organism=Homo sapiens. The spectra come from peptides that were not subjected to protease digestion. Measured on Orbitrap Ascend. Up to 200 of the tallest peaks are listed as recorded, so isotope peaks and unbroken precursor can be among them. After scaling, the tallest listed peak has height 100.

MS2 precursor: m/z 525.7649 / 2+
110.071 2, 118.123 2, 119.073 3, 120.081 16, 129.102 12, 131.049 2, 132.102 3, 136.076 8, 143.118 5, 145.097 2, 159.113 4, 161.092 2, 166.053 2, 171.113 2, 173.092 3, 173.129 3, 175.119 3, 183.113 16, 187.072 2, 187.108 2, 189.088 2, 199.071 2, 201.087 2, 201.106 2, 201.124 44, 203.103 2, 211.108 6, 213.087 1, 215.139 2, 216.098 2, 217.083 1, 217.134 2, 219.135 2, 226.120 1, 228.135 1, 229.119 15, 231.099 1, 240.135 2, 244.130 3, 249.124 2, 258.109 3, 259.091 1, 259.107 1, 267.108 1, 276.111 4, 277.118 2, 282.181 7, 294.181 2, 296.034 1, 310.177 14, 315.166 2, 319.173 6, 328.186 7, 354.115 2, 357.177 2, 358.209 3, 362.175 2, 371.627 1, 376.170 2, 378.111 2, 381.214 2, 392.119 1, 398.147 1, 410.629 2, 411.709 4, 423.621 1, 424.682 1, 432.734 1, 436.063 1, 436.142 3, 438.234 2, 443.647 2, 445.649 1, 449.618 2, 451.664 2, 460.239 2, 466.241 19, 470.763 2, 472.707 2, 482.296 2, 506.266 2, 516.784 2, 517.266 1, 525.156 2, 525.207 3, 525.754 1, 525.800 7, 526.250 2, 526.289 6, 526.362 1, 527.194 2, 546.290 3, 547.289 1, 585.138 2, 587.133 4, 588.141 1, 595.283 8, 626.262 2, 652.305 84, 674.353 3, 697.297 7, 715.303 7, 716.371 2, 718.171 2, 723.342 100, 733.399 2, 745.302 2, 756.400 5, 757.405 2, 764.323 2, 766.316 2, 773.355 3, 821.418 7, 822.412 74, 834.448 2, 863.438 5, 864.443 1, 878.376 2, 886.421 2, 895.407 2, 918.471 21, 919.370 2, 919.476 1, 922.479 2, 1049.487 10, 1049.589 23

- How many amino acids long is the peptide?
  10 residues in total.

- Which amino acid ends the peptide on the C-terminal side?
  Arginine (R)

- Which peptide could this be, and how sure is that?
  EVVAGEFGSR
Confidence in the match: very high, 99%

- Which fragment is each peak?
  y1 (175.119), y3 (319.173), y4 (466.241), y5 (595.283), y6 (652.305), y7 (723.342), y7^2+ (362.175), y8 (822.412), y8^2+ (411.709), b2 (229.119), b3 (328.186), b2-18 (211.108), b3-18 (310.177), b4-18 (381.214), b5-18 (438.234), a2 (201.124), int VA-28 (143.118), int VA (171.113), int GE (187.072), int VAG (228.135), int EF-28 (249.124), int AGE (258.109), int EF-18 (259.107), int EF (277.118), int VAGE (357.177), imm(F) (120.081)

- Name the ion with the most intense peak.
  For m/z 723.342, the assignment is y7: the last 7 residues (AGEFGSR), charge 1+.

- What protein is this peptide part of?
  General transcription and DNA repair factor IIH helicase/translocase subunit XPB (ERCC3, P19447), residues 727 to 736.

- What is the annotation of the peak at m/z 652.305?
  That peak, m/z 652.305, is y6: the last 6 residues (GEFGSR), charge 1+.